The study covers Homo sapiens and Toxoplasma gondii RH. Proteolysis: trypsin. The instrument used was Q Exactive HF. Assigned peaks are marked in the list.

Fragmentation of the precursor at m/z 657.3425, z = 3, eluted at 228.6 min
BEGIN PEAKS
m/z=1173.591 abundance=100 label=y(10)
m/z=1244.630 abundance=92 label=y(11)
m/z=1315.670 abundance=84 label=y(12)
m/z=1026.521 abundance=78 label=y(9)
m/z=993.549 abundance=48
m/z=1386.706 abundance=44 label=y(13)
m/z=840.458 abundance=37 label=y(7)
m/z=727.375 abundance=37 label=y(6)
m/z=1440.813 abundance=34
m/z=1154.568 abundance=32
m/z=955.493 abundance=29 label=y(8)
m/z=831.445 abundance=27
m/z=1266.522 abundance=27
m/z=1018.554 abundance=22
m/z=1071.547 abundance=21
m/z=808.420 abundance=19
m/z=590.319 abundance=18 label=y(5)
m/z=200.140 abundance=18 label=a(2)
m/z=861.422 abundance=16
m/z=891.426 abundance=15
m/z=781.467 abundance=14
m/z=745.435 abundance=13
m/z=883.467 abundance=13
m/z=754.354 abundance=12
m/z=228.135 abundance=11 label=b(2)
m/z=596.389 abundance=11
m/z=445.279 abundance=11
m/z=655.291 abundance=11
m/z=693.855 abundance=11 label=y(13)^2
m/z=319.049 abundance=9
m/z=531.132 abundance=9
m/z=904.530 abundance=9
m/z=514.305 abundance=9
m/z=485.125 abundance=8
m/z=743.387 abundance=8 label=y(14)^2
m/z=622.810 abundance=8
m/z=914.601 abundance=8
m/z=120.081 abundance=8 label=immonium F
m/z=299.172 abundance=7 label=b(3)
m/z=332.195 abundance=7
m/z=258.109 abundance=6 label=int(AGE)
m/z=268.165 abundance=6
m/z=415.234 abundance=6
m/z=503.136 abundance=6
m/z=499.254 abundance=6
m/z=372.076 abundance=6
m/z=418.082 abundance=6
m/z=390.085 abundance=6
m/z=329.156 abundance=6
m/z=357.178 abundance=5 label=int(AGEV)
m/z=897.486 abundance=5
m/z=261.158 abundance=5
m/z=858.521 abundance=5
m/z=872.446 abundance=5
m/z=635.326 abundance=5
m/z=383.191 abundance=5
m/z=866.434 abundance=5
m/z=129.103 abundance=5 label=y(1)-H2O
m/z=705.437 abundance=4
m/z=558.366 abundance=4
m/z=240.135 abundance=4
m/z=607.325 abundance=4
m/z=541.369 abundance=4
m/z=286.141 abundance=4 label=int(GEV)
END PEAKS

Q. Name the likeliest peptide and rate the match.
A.
1. NLAGEVAAAFADIHGEEKK | firm